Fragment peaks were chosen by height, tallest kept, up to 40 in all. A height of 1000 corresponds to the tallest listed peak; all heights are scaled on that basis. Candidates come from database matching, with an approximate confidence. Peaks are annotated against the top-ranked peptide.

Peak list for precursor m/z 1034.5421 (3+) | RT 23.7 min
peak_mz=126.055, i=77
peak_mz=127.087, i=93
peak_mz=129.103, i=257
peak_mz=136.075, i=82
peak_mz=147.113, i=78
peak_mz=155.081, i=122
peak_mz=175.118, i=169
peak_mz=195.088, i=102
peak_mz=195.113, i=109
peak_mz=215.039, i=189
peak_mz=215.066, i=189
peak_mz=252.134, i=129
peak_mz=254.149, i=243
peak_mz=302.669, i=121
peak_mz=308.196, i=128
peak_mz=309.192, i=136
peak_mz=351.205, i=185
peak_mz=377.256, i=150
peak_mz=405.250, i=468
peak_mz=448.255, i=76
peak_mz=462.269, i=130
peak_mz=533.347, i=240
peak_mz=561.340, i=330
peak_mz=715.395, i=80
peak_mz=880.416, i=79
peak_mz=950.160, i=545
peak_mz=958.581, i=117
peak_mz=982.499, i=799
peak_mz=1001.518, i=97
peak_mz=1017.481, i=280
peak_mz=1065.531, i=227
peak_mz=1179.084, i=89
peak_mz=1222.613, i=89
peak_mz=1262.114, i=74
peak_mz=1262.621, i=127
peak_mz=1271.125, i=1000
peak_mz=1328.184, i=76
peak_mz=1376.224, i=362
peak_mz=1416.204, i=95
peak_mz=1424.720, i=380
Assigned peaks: 175.118 (y1); 958.581 (y8); 715.395 (y12^2); 1065.531 (y19^2); 1179.084 (y22^2); 1222.613 (y23^2); 1271.125 (y24^2); 1376.224 (y26^2); 1424.720 (y27^2); 950.160 (y27^3); 1001.518 (y29^3); 254.149 (b3); 351.205 (b4); 448.255 (b5); 561.340 (b6); 1262.114 (y24-18^2); 1262.621 (y24-17^2); 1416.204 (y27-17^2); 129.103 (a2); 533.347 (a6); 127.087 (int. GP-28); 155.081 (int. GP); 195.113 (int. PP); 252.134 (int. GPP); 308.196 (int. PPL); 405.250 (int. PPPL)
What it could be:
* VGPPPLPSGGLPGTENSDEARDFALPLKNR (90%)
Mods: none | Formula: C136H217N39O44 | Share of listed intensity explained: 70% | Bond coverage: 11 of 29 | Order not shown by the fragments: G2-P3, G9-L11, P12-D18, E19-D22, F23-N29

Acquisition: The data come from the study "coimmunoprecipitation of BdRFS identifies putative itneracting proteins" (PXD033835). Sample source (organism): Brachypodium distachyon. Recorded for this sample: material: leaf; health: healthy; extract: co-immunoprecipitation eluate, in-gel trypsin digest. Digestion enzyme: trypsin. Acquisition: HCD on Q Exactive HF.